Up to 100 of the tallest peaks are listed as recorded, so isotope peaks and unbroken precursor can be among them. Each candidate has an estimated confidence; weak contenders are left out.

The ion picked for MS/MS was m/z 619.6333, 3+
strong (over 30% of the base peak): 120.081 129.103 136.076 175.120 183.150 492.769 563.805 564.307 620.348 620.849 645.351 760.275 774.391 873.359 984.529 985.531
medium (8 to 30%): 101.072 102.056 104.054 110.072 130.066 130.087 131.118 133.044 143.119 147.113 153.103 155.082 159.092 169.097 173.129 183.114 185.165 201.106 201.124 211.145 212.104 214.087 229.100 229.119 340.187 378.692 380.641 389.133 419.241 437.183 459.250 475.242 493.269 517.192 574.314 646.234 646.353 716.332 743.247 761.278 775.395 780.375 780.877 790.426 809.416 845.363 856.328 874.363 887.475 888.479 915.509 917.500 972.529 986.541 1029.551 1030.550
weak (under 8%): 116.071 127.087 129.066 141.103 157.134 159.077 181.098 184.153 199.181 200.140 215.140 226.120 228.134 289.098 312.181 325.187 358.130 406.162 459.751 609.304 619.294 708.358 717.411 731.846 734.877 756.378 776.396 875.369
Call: PMC[Carbamidomethyl]QENLPIEAVYHR
Probability correct: 99%
PTMs: carbamidomethylation on C3; Molecular formula: C80H125N23O24S2; Calculated monoisotopic mass: 1855.8709 Da; Precursor error: +3.8 ppm; Matched intensity: 45%; Protein match: HAUS augmin-like complex subunit 2 (HAUS2, Q9NVX0); Organism: Homo sapiens; Order taken from the database: P1-M2
Assigned peaks: 101.072 = immonium Q, 102.056 = immonium E, 104.054 = immonium M, 110.072 = immonium H, 133.044 = immonium C(cam), 136.076 = immonium Y, 175.120 = y1, 201.106 = a2, 229.100 = b2, 312.181 = y2, 325.187 = int NLP, 340.187 = int PIE, 378.692 = y6-18^2, 389.133 = b3, 475.242 = y3, 492.769 = y8^2, 493.269 = y8^2 M+1, 517.192 = b4, 574.314 = y4, 645.351 = y5, 646.234 = b5, 646.353 = y5 M+1, 734.877 = y12^2, 743.247 = b6-17, 756.378 = y6-18, 760.275 = b6, 761.278 = b6 M+1, 774.391 = y6, 775.395 = y6 M+1, 776.396 = y6 M+2, 845.363 = a7, 856.328 = b7-17, 873.359 = b7, 874.363 = b7 M+1, 875.369 = b7 M+2, 887.475 = y7, 888.479 = y7 M+1, 984.529 = y8, 985.531 = y8 M+1, 986.541 = y8 M+2

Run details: In terms of species, the sample is from Homo sapiens. Protease used: trypsin. Acquired with HCD fragmentation.